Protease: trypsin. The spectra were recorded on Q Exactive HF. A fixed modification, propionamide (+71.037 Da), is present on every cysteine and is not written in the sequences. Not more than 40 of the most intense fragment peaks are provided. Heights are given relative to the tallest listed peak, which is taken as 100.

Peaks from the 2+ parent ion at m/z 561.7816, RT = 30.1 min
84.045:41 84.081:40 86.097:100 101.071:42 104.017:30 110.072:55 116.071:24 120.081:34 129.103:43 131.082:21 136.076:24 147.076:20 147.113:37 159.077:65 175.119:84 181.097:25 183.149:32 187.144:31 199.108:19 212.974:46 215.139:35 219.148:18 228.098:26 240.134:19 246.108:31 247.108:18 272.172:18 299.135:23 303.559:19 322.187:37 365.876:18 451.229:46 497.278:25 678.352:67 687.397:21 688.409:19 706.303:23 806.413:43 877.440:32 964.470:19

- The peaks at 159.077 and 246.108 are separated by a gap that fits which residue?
  The residue mass of serine (S) is 87.032, which matches the gap of 87.031.

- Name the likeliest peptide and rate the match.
  TGSAQNIEFR (prob. 99%)

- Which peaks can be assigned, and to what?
  84.045 -> imm(E-H2O), 86.097 -> imm(L/I), 101.071 -> imm(Q), 120.081 -> imm(F), 131.082 -> a2, 159.077 -> b2, 175.119 -> y1, 228.098 -> b3-H2O, 246.108 -> b3, 299.135 -> b4-H2O, 322.187 -> y2, 451.229 -> y3, 678.352 -> y5, 806.413 -> y6, 877.440 -> y7, 964.470 -> y8

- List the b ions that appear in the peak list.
  b2 and b3.

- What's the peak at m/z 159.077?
  m/z 159.077 = b2; the first 2 residues (TG), charge 1+.